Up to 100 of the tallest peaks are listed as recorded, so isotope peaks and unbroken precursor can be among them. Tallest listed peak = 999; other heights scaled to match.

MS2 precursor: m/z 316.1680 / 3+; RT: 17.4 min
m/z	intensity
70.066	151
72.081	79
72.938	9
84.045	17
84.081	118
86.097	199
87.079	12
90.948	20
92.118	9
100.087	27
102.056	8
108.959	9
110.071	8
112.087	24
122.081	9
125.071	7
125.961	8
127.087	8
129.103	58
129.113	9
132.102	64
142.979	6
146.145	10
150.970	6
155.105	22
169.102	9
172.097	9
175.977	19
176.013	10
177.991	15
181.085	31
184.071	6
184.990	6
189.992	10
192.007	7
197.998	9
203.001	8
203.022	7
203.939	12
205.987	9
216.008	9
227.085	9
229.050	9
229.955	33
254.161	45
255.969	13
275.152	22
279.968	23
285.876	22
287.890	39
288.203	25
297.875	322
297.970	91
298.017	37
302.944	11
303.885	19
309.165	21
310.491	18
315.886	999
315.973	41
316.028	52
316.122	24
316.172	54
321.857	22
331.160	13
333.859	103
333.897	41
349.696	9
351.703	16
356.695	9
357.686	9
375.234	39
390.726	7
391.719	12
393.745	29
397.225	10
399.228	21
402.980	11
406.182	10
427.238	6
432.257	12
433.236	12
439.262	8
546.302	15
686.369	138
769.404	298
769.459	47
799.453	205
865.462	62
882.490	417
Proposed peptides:
  M[Oxidation]PRNGSRL	near certain
Precursor mass error: +0.8 ppm
Explained intensity: 17%
Bond coverage: 7 of 7
Species: Homo sapiens
Residues the ladder does not order: none
Labelled peaks: 70.066 is P immonium, 86.097 is L/I immonium, 112.087 is R-NH3 immonium, 129.113 is R immonium, 132.102 is y1, 227.085 is b2-H2O, 288.203 is y2, 310.491 is precursor-NH3 3+, 351.703 is y6 2+, 375.234 is y3, 391.719 is y7-NH3 2+, 432.257 is y4, 546.302 is y5, 799.453 is y7

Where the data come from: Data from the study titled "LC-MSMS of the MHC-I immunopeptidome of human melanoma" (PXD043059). Origin (species): Homo sapiens. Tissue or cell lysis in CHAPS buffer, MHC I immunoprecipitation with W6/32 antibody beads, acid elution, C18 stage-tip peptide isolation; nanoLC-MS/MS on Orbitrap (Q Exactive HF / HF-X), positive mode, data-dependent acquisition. The sample: extract: MHC class I immunoprecipitated peptides. Measurement was carried out with no protease digestion.